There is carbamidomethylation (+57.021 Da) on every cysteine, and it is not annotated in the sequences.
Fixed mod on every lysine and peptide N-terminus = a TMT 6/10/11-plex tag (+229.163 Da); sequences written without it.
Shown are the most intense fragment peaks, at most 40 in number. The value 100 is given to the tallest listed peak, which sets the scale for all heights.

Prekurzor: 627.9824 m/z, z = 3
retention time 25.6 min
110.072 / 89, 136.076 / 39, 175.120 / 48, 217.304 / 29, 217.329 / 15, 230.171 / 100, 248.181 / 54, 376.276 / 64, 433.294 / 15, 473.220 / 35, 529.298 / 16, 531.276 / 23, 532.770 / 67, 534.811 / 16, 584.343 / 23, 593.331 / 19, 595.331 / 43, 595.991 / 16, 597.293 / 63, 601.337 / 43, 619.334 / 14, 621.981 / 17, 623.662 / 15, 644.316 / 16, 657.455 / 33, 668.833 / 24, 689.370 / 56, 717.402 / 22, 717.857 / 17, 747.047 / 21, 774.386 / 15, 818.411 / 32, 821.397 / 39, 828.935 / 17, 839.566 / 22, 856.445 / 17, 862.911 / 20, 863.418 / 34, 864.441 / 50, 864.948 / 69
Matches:
- SASVDESRPEFICR - 99%
Formula: C76[13C]4H129N22[15N]O27S; Error: +0.0 ppm; Backbone bonds with an ion: 6 of 13; Order taken from the database: S1-D5, S7-R8, P9-E10, I12-C13
Peaks accounted for: y1+ (175.120), y6+ (821.397), y8++ (532.770), y9++ (597.293), b5+ (689.370), b6+ (818.411), b8++ (531.276), b10++ (644.316), b11++ (717.857), precursor-H2O+++ (621.981), cleaved tag (230.171)

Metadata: In terms of species, the sample is from Rattus norvegicus. Protein digestion was performed with trypsin. The spectra come from Q Exactive HF, and fragmentation was by HCD.